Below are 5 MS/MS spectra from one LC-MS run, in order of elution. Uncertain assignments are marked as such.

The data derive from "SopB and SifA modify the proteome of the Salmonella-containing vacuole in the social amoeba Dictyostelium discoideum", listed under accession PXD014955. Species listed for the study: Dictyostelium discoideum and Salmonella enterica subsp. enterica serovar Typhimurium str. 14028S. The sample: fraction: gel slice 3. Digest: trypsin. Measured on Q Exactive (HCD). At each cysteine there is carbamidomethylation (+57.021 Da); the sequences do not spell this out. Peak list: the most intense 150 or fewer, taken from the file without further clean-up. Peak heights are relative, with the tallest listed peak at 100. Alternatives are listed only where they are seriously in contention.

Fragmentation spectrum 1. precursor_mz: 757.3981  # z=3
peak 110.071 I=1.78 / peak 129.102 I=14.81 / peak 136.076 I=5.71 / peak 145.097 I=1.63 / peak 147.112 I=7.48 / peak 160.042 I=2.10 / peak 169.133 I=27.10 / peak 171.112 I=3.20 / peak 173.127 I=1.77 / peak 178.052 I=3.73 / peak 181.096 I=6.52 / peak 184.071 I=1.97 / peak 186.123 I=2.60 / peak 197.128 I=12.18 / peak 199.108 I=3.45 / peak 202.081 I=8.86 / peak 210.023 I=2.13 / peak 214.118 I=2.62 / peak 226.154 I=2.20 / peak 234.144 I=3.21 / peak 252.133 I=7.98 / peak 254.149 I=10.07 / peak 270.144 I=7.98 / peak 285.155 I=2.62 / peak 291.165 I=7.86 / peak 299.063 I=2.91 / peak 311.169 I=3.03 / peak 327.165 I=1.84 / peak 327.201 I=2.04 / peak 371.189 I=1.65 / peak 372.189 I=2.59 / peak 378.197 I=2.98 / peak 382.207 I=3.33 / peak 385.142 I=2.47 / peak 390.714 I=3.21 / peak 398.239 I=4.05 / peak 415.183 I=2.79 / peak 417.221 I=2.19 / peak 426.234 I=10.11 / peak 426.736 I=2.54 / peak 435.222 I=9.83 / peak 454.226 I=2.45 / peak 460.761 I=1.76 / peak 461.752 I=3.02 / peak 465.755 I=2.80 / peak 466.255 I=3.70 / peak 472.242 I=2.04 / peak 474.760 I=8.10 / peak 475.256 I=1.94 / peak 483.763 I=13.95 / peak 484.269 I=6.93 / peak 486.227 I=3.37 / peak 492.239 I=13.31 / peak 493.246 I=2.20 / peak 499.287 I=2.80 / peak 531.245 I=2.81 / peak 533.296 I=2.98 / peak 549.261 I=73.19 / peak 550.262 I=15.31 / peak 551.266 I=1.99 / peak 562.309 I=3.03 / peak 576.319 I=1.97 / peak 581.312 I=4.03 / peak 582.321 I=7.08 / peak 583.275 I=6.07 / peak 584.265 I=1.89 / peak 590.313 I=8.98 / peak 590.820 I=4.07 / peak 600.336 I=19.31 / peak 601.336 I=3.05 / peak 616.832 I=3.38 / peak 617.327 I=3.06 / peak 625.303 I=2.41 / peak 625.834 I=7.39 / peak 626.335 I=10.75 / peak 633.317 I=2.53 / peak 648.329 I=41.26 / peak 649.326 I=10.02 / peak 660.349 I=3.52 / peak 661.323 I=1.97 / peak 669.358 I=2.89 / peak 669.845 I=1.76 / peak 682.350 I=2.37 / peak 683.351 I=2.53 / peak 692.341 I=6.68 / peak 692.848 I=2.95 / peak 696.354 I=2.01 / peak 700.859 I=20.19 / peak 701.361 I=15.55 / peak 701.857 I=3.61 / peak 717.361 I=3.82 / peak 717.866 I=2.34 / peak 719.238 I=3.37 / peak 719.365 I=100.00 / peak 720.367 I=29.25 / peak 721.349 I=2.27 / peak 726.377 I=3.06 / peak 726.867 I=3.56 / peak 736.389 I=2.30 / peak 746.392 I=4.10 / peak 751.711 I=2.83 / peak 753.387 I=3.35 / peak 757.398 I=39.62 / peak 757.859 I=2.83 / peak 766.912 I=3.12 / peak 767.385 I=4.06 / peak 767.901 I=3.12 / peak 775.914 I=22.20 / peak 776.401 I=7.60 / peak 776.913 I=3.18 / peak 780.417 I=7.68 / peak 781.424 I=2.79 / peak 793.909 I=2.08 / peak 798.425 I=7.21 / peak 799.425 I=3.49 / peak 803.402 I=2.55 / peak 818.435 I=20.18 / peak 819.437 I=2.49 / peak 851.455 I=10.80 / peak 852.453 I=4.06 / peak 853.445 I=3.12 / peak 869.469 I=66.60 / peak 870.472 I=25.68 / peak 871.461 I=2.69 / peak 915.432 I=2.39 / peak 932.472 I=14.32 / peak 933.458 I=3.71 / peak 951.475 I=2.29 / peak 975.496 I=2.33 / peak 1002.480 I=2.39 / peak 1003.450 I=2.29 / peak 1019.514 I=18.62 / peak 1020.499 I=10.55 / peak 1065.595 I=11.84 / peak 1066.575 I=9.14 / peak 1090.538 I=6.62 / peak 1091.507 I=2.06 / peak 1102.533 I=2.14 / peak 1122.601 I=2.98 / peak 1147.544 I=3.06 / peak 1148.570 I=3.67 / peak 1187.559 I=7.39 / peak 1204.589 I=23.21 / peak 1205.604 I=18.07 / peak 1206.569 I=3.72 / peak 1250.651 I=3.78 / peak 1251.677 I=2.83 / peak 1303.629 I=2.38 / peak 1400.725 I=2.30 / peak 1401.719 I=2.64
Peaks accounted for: 129.102 (y1-H2O) | 147.112 (y1) | 169.133 (internal PV-CO) | 171.112 (internal VA) | 181.096 (internal PT-H2O) | 184.071 (internal SN-H2O) | 186.123 (internal NV-CO) | 197.128 (internal PV) | 199.108 (internal PT) | 202.081 (internal SN) | 214.118 (internal NV) | 226.154 (b2) | 234.144 (y2) | 252.133 (internal PTA-H2O) | 254.149 (internal PVG) | 270.144 (internal PTA) | 285.155 (internal NVA) | 291.165 (y3) | 311.169 (internal PVGG) | 327.201 (b3) | 371.189 (internal PTAT) | 372.189 (internal ASNV) | 378.197 (y4) | 382.207 (internal PVGGA) | 390.714 (b8-H2O++) | 398.239 (b4) | 426.234 (b9-H2O++) | 426.736 (b9-H2O++ isotope) | 435.222 (y5) | 472.242 (internal PTATT) | 474.760 (b10-H2O++) | 483.763 (b10++) | 484.269 (b10++ isotope) | 492.239 (y6) | 493.246 (y6 isotope) | 499.287 (b5) | 531.245 (y7-H2O) | 533.296 (b11++) | 549.261 (y7) | 550.262 (y7 isotope) | 551.266 (y7 2nd isotope) | 581.312 (b13-H2O++) | 582.321 (b6-H2O) | 590.313 (b13++) | 590.820 (b13++ isotope) | 600.336 (b6) | 601.336 (b6 isotope) | 616.832 (b14-H2O++) | 625.834 (b14++) | 626.335 (b14++ isotope) | 648.329 (y8) | 660.349 (b15-H2O++) | 669.358 (b15++) | 692.341 (y17-NH3++) | 692.848 (y17-NH3++ isotope) | 700.859 (y17++) | 701.361 (y17++ isotope) | 701.857 (y17++ 2nd isotope) | 717.361 (b16-H2O++) | 717.866 (b16-H2O++ isotope) | 719.365 (y9) | 720.367 (y9 isotope) | 726.377 (b16++) | 736.389 (y18++) | 766.912 (b17-H2O++) | 767.385 (b17-NH3++) | 775.914 (b17++) | 780.417 (b8-H2O) | 781.424 (b8-H2O isotope) | 798.425 (b8) | 799.425 (b8 isotope) | 818.435 (y10) | 819.437 (y10 isotope) | 851.455 (b9-H2O) | 852.453 (b9-H2O isotope) | 869.469 (b9) | 870.472 (b9 isotope) | 932.472 (y11) | 1002.480 (y12-NH3) | 1019.514 (y12) | 1065.595 (b11) | 1090.538 (y13) | 1122.601 (b12) | 1147.544 (y14) | 1187.559 (y15-NH3) | 1204.589 (y15) | 1250.651 (b14) | 1400.725 (y17) | 1401.719 (y17 isotope)
Candidates:
#1 KPTATTPTAPVGGASNVAVGGGSGSK with an M+1 precursor (prob. 0.99)
Organism: Dictyostelium discoideum | Order not shown by the fragments: K1-P2, P7-T8

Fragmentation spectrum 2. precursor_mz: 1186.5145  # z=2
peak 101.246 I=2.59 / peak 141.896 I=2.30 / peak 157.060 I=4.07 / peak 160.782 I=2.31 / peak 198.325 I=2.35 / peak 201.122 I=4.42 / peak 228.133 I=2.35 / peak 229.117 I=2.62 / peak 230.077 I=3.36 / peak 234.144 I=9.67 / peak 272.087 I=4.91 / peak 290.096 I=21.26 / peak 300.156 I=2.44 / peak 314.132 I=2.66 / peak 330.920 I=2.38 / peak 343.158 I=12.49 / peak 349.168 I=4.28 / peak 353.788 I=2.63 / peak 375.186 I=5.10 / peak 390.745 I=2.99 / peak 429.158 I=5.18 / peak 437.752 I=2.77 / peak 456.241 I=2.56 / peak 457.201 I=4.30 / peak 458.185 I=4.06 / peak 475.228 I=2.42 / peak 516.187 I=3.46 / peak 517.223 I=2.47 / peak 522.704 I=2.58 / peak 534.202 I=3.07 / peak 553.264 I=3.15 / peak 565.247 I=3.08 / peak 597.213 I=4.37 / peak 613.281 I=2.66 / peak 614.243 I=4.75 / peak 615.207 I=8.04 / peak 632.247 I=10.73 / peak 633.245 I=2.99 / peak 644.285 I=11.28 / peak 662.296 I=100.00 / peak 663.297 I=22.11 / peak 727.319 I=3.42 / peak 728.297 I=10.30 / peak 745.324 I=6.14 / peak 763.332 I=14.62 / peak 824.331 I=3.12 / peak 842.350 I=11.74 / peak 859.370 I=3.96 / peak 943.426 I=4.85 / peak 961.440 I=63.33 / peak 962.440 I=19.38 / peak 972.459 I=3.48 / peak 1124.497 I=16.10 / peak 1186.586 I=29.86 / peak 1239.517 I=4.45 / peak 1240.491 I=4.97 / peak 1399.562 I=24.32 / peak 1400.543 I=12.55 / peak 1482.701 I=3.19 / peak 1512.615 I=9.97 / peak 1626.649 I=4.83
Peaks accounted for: 157.060 (b2-H2O) | 201.122 (internal DI-CO) | 228.133 (internal IN) | 229.117 (internal DI) | 230.077 (internal ND) | 234.144 (y2) | 272.087 (b3-H2O) | 290.096 (b3) | 314.132 (internal PTD) | 343.158 (internal DIN) | 349.168 (y3) | 429.158 (internal PTDD) | 456.241 (internal INDL) | 457.201 (internal NDLN) | 458.185 (internal DIND) | 516.187 (internal PTDDS) | 517.223 (b5) | 565.247 (y5) | 613.281 (internal PTTPTD) | 614.243 (b6-H2O) | 632.247 (b6) | 633.245 (b6 isotope) | 644.285 (y6-H2O) | 662.296 (y6) | 663.297 (y6 isotope) | 727.319 (b7-H2O) | 728.297 (b7-NH3) | 745.324 (b7) | 763.332 (y7) | 842.350 (b8-NH3) | 859.370 (b8) | 943.426 (y9-H2O) | 961.440 (y9) | 962.440 (y9 isotope) | 972.459 (b9) | 1124.497 (y10) | 1239.517 (y11) | 1399.562 (y12) | 1512.615 (y13)
Candidates:
#1 SSDINDLNICDYPTTPTDDSK with an M+1 precursor (prob. 0.99)
Organism: Dictyostelium discoideum | Order not shown by the fragments: S1-D3, I4-N5, P13-T14, T17-D18, S20-K21

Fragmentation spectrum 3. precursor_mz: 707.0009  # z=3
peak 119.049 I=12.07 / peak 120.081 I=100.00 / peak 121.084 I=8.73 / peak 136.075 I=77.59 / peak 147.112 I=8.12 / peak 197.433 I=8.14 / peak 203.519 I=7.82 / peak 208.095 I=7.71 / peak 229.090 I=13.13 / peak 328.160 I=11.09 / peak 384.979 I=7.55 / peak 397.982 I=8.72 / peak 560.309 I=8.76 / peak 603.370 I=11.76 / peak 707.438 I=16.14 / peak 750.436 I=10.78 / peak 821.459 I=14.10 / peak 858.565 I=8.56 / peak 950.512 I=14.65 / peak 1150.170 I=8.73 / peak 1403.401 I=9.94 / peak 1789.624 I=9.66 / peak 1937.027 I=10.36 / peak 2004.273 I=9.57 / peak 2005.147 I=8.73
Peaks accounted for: 120.081 (immonium F) | 121.084 (immonium F isotope) | 136.075 (immonium Y) | 147.112 (y1) | 229.090 (b2) | 328.160 (b3) | 603.370 (y5) | 750.436 (y6) | 950.512 (y8)
Candidates:
#1 NNVAQCGNYFEAFTELLK with an M+1 precursor (prob. 0.50)
#2 NNVAQCGN(deam)YFEAFTELLK (prob. 0.30)
#3 NNVAQ(deam)CGNYFEAFTELLK (prob. 0.05)
A deamidated peptide is hard to tell from a heavier isotope of the unmodified one.
Organism: Dictyostelium discoideum

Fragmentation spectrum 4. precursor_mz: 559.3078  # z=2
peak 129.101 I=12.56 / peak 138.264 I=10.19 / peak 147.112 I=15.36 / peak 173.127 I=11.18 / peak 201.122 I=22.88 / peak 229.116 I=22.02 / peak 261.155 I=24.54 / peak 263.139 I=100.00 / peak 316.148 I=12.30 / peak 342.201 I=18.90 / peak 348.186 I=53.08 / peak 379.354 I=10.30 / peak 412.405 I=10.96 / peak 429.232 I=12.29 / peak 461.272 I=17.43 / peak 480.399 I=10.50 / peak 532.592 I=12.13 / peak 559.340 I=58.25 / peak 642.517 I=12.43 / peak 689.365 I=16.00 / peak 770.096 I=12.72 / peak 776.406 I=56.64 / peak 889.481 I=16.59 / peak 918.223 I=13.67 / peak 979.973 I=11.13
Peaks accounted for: 129.101 (y1-H2O) | 147.112 (y1) | 201.122 (a2) | 229.116 (b2) | 261.155 (y2) | 316.148 (internal LSD) | 342.201 (b3) | 348.186 (y3) | 429.232 (b4) | 461.272 (y4) | 776.406 (y7) | 889.481 (y8)
Candidates:
#1 (fo)-SILSDLLSNK (prob. 0.75)
#2 S(fo)ILSDLLSNK (prob. 0.10)
Localization is not certain.
Organism: Dictyostelium discoideum

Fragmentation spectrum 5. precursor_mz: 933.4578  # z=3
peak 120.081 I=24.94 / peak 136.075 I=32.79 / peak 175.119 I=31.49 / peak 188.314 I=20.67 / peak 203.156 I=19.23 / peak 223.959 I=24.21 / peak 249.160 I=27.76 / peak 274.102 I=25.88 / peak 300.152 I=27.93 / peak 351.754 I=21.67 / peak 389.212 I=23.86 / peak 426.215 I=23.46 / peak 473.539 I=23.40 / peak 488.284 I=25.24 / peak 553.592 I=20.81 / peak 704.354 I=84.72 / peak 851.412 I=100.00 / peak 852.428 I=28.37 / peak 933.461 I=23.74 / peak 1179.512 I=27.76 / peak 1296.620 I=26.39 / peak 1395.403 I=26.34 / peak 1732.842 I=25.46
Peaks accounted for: 120.081 (immonium F) | 136.075 (immonium Y) | 175.119 (y1) | 249.160 (a2) | 274.102 (internal DAS) | 300.152 (internal LDA) | 389.212 (y3) | 426.215 (y7++) | 488.284 (y4) | 704.354 (y6) | 851.412 (y7)
Candidates:
#1 YLDASPANISDAVLADSELFSEVVDR with an M+2 precursor (prob. 0.60)